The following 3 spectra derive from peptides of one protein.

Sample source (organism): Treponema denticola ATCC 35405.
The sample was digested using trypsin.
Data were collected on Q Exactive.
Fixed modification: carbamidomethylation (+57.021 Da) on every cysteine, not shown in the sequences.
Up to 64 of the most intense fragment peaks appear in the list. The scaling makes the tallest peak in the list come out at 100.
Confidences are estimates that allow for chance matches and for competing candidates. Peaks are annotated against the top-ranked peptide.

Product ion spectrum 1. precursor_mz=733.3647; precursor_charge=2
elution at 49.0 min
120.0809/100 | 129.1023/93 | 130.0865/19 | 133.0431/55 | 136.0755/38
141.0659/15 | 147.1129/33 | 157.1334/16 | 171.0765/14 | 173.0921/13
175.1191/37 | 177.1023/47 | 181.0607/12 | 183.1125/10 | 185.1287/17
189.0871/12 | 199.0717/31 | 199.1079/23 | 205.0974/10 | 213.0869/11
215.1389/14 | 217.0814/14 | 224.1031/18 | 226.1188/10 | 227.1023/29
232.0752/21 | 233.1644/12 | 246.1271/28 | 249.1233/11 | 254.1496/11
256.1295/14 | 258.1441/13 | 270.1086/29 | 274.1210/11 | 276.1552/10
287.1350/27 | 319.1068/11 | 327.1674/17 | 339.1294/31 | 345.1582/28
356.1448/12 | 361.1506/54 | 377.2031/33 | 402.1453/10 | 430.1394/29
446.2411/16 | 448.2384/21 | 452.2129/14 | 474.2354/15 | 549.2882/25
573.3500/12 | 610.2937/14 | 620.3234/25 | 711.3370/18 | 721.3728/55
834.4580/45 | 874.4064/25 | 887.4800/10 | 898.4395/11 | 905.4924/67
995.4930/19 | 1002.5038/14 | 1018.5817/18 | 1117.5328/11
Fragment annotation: 147.11 [y1 +K] | 276.16 [y2 +E] | 377.20 [y3 +T] | 448.24 [y4 +A] | 549.29 [y5 +T] | 620.32 [y6 +A] | 721.37 [y7 +T] | 834.46 [y8 +I] | 905.49 [y9 +A] | 1018.58 [y10 +L] | 217.08 [b2 +ES] | 129.10 [y1-H2O] | 130.09 [y1-NH3] | 258.14 [y2-H2O] | 887.48 [y9-H2O] | 199.07 [b2-H2O] | 270.11 [b3-H2O] | 430.14 [b4-H2O] | 189.09 [a2] | 319.11 [internal SAC] | 345.16 [internal ACL] | 133.04 [imm. C(cam)]
Candidates, best first:
1) ESACLAITATATEK (99%)

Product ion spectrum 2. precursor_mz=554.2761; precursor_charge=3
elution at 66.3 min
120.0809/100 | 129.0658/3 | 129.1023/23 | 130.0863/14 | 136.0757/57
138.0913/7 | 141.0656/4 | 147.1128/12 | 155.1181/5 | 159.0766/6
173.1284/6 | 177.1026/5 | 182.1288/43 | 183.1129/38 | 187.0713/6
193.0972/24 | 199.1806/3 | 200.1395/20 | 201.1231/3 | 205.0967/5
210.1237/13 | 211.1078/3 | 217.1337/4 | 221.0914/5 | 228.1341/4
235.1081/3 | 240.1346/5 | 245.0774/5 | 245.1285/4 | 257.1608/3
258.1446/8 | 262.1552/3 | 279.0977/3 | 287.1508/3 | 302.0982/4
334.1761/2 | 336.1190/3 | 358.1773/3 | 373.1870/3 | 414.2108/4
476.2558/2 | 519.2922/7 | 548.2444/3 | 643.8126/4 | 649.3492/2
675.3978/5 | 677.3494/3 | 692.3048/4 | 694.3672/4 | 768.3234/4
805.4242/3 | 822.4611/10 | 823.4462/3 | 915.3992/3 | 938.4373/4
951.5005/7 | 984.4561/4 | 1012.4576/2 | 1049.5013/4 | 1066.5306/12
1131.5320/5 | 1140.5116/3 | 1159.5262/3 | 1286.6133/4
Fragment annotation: 147.11 [y1 +K] | 138.09 [y2++ +Q] | 519.29 [y4 +PF] | 675.40 [y5 +R] | 822.46 [y6 +F] | 951.50 [y7 +E] | 476.26 [y7++] | 1066.53 [y8 +D] | 1286.61 [y10 +GY] | 643.81 [y10++] | 228.13 [b2 +QV] | 129.10 [y1-H2O] | 130.09 [y1-NH3] | 257.16 [y2-H2O] | 258.14 [y2-NH3] | 1049.50 [y8-NH3] | 210.12 [b2-H2O] | 211.11 [b2-NH3] | 358.18 [b3-NH3] | 414.21 [b4-H2O] | 692.30 [b6-H2O] | 200.14 [a2] | 177.10 [internal FG-CO] | 193.10 [internal GY-CO] | 205.10 [internal FG] | 217.13 [internal PF-CO] | 221.09 [internal GY] | 245.08 [internal DE] | 245.13 [internal PF] | 279.10 [internal YD] | 336.12 [internal GYD] | 373.19 [internal PFQ] | 548.24 [internal DEFR] | 120.08 [imm. F] | 136.08 [imm. Y]
Candidates, best first:
1) QVFGYDEFRPFQK (99%)

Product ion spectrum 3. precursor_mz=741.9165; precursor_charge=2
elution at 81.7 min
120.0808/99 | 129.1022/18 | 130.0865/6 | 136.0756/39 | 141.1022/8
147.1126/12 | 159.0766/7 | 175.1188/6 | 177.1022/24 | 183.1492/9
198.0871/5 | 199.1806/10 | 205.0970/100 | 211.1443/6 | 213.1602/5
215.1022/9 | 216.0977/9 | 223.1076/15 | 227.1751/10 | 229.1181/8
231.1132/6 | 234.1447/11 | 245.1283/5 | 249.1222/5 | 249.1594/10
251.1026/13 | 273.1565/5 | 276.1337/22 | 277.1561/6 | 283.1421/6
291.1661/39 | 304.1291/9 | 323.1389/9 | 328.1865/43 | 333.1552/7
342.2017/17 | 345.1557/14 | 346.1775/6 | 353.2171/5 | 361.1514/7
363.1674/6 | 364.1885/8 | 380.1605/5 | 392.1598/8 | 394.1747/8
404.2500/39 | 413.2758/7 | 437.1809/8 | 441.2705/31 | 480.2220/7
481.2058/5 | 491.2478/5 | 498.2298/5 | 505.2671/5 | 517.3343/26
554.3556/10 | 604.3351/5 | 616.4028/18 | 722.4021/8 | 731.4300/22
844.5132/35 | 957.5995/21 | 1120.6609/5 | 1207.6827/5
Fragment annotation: 147.11 [y1 +K] | 234.14 [y2 +S] | 291.17 [y3 +G] | 404.25 [y4 +L] | 517.33 [y5 +L] | 616.40 [y6 +V] | 731.43 [y7 +D] | 844.51 [y8 +I] | 957.60 [y9 +I] | 1120.66 [y10 +Y] | 1207.68 [y11 +S] | 205.10 [b2 +FG] | 276.13 [b3 +A] | 363.17 [b4 +S] | 129.10 [y1-H2O] | 130.09 [y1-NH3] | 273.16 [y3-H2O] | 345.16 [b4-H2O] | 177.10 [a2] | 159.08 [internal AS] | 198.09 [internal GAS-H2O] | 199.18 [internal II-CO] | 213.16 [internal VL] | 215.10 [internal DV] | 216.10 [internal GAS] | 223.11 [internal SY-CO] | 227.18 [internal II] | 229.12 [internal ID] | 249.16 [internal YI-CO] | 251.10 [internal SY] | 277.16 [internal YI] | 328.19 [internal IDV] | 342.20 [internal IID] | 346.18 [internal SYI-H2O] | 364.19 [internal SYI] | 441.27 [internal IIDV] | 505.27 [internal YIID] | 120.08 [imm. F] | 136.08 [imm. Y]
Candidates, best first:
1) FGASYIIDVLLGSK (99%)

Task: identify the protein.
DNA helicase RecQ (recQ, Q73QW7).

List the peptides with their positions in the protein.
QVFGYDEFRPFQK (23-35), ESACLAITATATEK (178-191), FGASYIIDVLLGSK (442-455).

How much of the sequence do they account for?
Residues covered: 41; residues in the protein: 626; coverage: 7%.